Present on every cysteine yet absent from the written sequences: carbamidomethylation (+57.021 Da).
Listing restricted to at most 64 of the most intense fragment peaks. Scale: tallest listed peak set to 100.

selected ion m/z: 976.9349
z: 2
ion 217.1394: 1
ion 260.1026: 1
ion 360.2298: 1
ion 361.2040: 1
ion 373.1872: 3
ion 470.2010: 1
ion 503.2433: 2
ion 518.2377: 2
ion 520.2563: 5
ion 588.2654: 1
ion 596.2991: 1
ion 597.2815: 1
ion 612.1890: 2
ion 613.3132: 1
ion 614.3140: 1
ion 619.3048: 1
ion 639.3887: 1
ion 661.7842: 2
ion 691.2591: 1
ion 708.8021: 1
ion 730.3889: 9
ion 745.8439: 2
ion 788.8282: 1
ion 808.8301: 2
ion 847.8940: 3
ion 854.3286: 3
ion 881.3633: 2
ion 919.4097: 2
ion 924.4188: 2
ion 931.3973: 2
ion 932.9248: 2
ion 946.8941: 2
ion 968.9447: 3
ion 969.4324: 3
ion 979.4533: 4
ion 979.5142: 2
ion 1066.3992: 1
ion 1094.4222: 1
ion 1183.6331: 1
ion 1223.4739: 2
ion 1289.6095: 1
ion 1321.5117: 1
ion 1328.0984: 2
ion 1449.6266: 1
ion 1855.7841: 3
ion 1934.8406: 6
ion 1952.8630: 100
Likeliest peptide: MQIMCCRNEPLCNKV
Assignment confidence: good
Also possible: none found
Chemical formula: C77H133N25O24S5 | Calculated monoisotopic mass: 1951.8559 Da | Share of listed intensity explained: 66% | Bond coverage: 8 of 14 | Neutral mass: 1951.855 Da
Explained peaks:
1952.8630  precursor
730.3889  y6
520.2563  y4
373.1872  b3
1223.4739  b9
708.8021  b11-NH3++
1449.6266  y11
260.1026  b2
1289.6095  y10
1094.4222  b8
360.2298  y3
788.8282  b12-NH3++

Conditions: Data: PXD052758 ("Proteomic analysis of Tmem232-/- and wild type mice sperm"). Sample species: Mus musculus. Sample details: material: sperm from caudal epididymis; time: 8 weeks old; multiplexed genotypes: Tmem232 knockout and wild type. Digestion: trypsin. Spectra from timsTOF Pro. The software merged each recognised isotope cluster into one peak at charge 1.